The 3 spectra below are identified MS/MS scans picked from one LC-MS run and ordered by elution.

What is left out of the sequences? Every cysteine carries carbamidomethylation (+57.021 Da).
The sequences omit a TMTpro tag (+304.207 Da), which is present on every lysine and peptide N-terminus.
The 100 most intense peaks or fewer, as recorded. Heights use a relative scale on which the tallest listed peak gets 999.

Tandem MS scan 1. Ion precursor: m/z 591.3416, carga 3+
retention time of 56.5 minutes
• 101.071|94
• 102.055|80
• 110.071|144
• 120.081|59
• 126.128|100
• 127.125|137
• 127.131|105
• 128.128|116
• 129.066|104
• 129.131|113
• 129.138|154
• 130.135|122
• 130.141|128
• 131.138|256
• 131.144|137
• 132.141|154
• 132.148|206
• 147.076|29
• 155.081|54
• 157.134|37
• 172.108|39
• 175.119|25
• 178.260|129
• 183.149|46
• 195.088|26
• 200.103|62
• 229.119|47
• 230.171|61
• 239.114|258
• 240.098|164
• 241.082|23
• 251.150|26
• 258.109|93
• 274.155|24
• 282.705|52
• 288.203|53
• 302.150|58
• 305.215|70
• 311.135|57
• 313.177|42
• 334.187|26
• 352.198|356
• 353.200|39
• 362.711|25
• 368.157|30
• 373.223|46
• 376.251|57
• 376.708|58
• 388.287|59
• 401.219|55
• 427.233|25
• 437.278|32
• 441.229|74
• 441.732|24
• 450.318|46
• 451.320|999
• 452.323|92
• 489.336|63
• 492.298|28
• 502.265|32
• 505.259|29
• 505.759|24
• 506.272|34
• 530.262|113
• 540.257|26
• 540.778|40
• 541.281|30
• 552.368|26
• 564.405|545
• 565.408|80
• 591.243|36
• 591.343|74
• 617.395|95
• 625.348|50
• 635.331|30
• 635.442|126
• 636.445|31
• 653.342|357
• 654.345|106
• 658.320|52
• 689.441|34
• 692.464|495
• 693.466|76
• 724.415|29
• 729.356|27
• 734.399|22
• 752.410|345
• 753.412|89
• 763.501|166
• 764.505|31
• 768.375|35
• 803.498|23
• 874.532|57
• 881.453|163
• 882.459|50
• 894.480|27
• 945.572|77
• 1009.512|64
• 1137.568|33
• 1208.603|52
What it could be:
1. GGADLYQAQLK 85%
PTMs: only the fixed ones
Error: -5.4 ppm
Matched intensity: 47%
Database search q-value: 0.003
Residues whose order the peaks leave open: G1-Q7
Assigned peaks: y1 +K = 451.32, y2 +L = 564.41, y2 2+ = 282.71, y3 +Q = 692.46, y4 +A = 763.50, y5-NH3 = 874.53, p 3+ = 591.34, Q immonium = 101.07, whole tag = 305.22, reporter ion = 126.13, reporter ion = 127.13, reporter ion = 127.13, reporter ion = 128.13, reporter ion = 129.13, reporter ion = 129.14, reporter ion = 130.14, reporter ion = 130.14, reporter ion = 131.14, reporter ion = 131.14, reporter ion = 132.14, reporter ion = 132.15, y1 isotope = 452.32, y2 isotope = 565.41, y3 isotope = 693.47, y4 isotope = 764.51

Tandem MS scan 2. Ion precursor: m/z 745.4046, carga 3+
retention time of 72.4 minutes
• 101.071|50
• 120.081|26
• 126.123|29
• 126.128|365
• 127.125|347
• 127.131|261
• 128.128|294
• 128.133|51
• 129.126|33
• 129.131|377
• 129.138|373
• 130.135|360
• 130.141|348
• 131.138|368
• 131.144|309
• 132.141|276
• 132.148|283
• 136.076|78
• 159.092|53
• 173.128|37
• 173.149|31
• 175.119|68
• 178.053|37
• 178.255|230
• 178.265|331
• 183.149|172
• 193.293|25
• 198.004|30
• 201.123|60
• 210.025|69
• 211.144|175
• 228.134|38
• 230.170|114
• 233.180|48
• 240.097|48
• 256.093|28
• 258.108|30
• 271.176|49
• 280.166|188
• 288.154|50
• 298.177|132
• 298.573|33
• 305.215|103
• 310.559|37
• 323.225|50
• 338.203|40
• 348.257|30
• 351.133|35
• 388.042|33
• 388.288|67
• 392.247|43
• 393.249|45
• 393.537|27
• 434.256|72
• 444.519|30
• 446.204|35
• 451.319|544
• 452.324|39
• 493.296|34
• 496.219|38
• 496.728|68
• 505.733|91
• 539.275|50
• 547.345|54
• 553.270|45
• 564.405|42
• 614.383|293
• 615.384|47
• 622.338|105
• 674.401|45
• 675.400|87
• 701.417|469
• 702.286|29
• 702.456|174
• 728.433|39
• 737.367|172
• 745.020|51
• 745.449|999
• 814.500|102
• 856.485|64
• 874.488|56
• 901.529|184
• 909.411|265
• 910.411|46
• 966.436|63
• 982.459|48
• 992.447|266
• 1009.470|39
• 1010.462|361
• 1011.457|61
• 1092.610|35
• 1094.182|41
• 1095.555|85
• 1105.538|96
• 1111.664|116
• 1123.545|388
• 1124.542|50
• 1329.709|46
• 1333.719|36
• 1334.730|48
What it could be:
1. STEDGDTLPLSLSYK 99%
PTMs: only the fixed ones
Error: -2.5 ppm
Matched intensity: 69%
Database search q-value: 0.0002
Residues whose order the peaks leave open: G5-D6, P9-L10
Assigned peaks: y1 +K = 451.32, y2 +Y = 614.38, y3 +S = 701.42, y4 +L = 814.50, y5 +S = 901.53, y7 +PL = 1111.66, b1 +S = 392.25, b2 +T = 493.30, b3 +E = 622.34, b4 +D = 737.37, b6 +GD = 909.41, b7 +T = 1010.46, b8 +L = 1123.55, b7-H2O = 992.45, b8-H2O = 1105.54, a7 = 982.46, a8 = 1095.56, int. LS-CO = 173.13, int. LP-CO = 183.15, int. LS = 201.12, int. LP = 211.14, int. PLS-H2O = 280.17, int. SLS = 288.15, int. PLS = 298.18, Y immonium = 136.08, whole tag = 305.22, reporter ion = 126.12, reporter ion = 126.13, reporter ion = 127.13, reporter ion = 127.13, reporter ion = 128.13, reporter ion = 128.13, reporter ion = 129.13, reporter ion = 129.13, reporter ion = 129.14, reporter ion = 130.14, reporter ion = 130.14, reporter ion = 131.14, reporter ion = 131.14, reporter ion = 132.14, reporter ion = 132.15, y1 isotope = 452.32, y2 isotope = 615.38, b6 isotope = 910.41, b7 isotope = 1011.46, b8 isotope = 1124.54

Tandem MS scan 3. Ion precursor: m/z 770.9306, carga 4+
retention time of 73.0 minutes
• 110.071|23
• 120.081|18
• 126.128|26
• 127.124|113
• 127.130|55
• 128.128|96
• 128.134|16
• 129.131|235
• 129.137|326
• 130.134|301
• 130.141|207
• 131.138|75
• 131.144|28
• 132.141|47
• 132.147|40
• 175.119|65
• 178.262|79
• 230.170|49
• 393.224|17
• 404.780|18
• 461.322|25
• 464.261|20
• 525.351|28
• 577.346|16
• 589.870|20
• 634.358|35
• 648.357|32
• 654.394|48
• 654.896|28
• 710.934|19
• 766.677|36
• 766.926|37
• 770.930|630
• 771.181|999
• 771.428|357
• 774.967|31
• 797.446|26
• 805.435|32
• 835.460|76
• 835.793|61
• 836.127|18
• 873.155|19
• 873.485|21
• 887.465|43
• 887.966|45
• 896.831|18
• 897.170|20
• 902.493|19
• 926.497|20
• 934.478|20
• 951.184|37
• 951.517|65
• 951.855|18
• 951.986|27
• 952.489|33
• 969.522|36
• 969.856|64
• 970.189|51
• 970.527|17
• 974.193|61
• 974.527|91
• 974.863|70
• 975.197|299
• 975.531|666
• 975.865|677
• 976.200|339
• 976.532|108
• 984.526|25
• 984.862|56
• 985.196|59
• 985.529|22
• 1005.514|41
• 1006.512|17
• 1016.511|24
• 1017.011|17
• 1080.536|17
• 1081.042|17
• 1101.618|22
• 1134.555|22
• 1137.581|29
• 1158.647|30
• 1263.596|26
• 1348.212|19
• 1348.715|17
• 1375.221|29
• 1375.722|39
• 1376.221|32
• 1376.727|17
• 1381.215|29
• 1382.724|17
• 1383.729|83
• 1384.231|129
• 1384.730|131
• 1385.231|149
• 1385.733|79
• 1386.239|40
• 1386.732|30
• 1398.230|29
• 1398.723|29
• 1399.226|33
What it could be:
1. AKLQEEIQLREEAENNLAAFR 99%
PTMs: only the fixed ones
Error: +0.7 ppm
Matched intensity: 54%
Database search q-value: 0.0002
Residues whose order the peaks leave open: L9-R10, A19-F20
Assigned peaks: y1 +R = 175.12, y3 +AF = 393.22, y4 +A = 464.26, y5 +L = 577.35, y7 +NN = 805.44, y8 +E = 934.48, y9 +A = 1005.51, y10 +E = 1134.56, y11 +E = 1263.60, y15 2+ = 887.47, y16 2+ +E = 951.99, y17 2+ +E = 1016.51, y18 2+ +Q = 1080.54, y20 3+ +KL = 902.49, b2 2+ +AK = 404.78, b3 2+ +L = 461.32, b4 2+ +Q = 525.35, b5 2+ +E = 589.87, b6 2+ +E = 654.39, b7 2+ +I = 710.93, b8 2+ +Q = 774.97, b15 3+ = 797.45, b16 3+ +N = 835.46, b17 3+ +L = 873.16, b18 3+ +A = 896.83, p-NH3 4+ = 766.68, p 4+ = 770.93, F immonium = 120.08, reporter ion = 126.13, reporter ion = 127.12, reporter ion = 127.13, reporter ion = 128.13, reporter ion = 128.13, reporter ion = 129.13, reporter ion = 129.14, reporter ion = 130.13, reporter ion = 130.14, reporter ion = 131.14, reporter ion = 131.14, reporter ion = 132.14, reporter ion = 132.15, b6 2+ isotope = 654.90, p-NH3 4+ isotope = 766.93, p 4+ isotope = 771.18, p 4+ 2nd isotope = 771.43, b16 3+ isotope = 835.79, b16 3+ 2nd isotope = 836.13, b17 3+ isotope = 873.49, y15 2+ isotope = 887.97, b18 3+ isotope = 897.17, y16 2+ isotope = 952.49, y9 isotope = 1006.51, y17 2+ isotope = 1017.01, y18 2+ isotope = 1081.04

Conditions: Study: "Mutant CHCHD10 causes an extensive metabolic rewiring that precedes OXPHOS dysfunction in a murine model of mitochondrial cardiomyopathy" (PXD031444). Taxon: Mus musculus. Sample conditions: material: heart. Cleaved with trypsin. MS2 spectra: HCD, acquired on Orbitrap Fusion Lumos.